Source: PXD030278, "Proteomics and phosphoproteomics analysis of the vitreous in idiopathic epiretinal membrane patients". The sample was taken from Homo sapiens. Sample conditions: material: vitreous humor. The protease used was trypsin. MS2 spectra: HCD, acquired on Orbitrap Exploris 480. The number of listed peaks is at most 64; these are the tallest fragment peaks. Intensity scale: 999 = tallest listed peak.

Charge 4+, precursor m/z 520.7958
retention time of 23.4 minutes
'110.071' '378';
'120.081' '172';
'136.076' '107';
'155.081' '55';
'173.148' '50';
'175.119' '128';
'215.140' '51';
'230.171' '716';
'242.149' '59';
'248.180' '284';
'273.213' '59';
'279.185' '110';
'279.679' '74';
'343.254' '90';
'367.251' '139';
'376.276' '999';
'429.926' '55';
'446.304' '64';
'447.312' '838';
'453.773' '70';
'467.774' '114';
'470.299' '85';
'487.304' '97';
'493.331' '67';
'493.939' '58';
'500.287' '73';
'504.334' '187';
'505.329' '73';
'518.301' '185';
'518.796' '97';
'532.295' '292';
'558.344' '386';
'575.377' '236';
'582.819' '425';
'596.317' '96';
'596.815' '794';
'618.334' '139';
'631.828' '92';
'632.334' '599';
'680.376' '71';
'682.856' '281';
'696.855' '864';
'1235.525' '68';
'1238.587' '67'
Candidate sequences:
  [+229.1629]-K[+229.1629]EW[+31.9898]EEAELQAK[+229.1629] 0.90
Mods: a TMT 6/10/11-plex tag on the N-terminus, a TMT 6/10/11-plex tag on K1, dioxidation on W3 and a TMT 6/10/11-plex tag on K11
Mass error: +4.0 ppm
Cleavages seen: 9 of 10
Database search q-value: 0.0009
From protein: Amyloid beta precursor like protein 2 (APLP2, Q06481)
Protein's organism: Homo sapiens
Neutral mass: 2079.154 Da
Residues the ladder does not order: K1-E2
Ions assigned:
'110.071' '378' <unassigned>;
'120.081' '172' <unassigned>;
'136.076' '107' <unassigned>;
'155.081' '55' <unassigned>;
'173.148' '50' <unassigned>;
'175.119' '128' <unassigned>;
'215.140' '51' <unassigned>;
'230.171' '716' <tag ion>;
'242.149' '59' <internal-LQ>;
'248.180' '284' <unassigned>;
'273.213' '59' <unassigned>;
'279.185' '110' <unassigned>;
'279.679' '74' <y3-NH3^2>;
'343.254' '90' <unassigned>;
'367.251' '139' <unassigned>;
'376.276' '999' <y1>;
'429.926' '55' <unassigned>;
'446.304' '64' <unassigned>;
'447.312' '838' <y2>;
'453.773' '70' <unassigned>;
'467.774' '114' <b3^2>;
'470.299' '85' <unassigned>;
'487.304' '97' <unassigned>;
'493.331' '67' <unassigned>;
'493.939' '58' <unassigned>;
'500.287' '73' <y7-H2O^2>;
'504.334' '187' <unassigned>;
'505.329' '73' <unassigned>;
'518.301' '185' <unassigned>;
'518.796' '97' <unassigned>;
'532.295' '292' <b4^2>;
'558.344' '386' <y3-NH3>;
'575.377' '236' <y3>;
'582.819' '425' <unassigned>;
'596.317' '96' <unassigned>;
'596.815' '794' <b5^2>;
'618.334' '139' <unassigned>;
'631.828' '92' <unassigned>;
'632.334' '599' <b6^2>;
'680.376' '71' <unassigned>;
'682.856' '281' <y9^2>;
'696.855' '864' <b7^2>;
'1235.525' '68' <unassigned>;
'1238.587' '67' <unassigned>